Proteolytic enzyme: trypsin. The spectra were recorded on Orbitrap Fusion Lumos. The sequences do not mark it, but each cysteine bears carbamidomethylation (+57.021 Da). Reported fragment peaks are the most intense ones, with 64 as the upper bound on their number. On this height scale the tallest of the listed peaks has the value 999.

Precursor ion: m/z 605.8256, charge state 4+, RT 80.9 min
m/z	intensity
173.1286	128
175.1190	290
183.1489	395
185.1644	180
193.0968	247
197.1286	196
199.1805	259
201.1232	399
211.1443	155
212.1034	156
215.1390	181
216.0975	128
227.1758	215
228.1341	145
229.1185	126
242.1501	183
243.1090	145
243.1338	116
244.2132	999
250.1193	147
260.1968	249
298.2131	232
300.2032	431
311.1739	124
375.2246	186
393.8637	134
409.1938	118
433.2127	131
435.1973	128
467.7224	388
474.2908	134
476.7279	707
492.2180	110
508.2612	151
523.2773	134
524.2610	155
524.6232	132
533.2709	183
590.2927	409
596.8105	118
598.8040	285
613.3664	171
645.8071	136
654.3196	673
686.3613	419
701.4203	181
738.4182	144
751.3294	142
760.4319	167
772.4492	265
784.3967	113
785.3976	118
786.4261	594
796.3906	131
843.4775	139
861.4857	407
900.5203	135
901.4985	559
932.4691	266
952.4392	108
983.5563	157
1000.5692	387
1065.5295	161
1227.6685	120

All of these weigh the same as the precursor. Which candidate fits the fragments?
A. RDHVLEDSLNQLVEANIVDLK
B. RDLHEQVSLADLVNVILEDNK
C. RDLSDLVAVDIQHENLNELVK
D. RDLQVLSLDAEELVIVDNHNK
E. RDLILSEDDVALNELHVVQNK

Selected: A, RDHVLEDSLNQLVEANIVDLK. The matched b and y ions number 18 for A, 0 for B, 0 for C, 0 for D and 0 for E.

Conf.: 0.99
Peak assignments: 260.1968 y2 | 375.2246 y3 | 474.2908 y4 | 701.4203 y6 | 772.4492 y7 | 901.4985 y8 | 1000.5692 y9 | 409.1938 b3 | 508.2612 b4 | 311.1739 b5^2 | 433.2127 b7^2 | 952.4392 b8 | 476.7279 b8^2 | 1065.5295 b9 | 533.2709 b9^2 | 590.2927 b10^2 | 393.8637 b10^3 | 654.3196 b11^2 | 467.7224 b8-H2O^2 | 524.2610 b9-H2O^2 | 645.8071 b11-NH3^2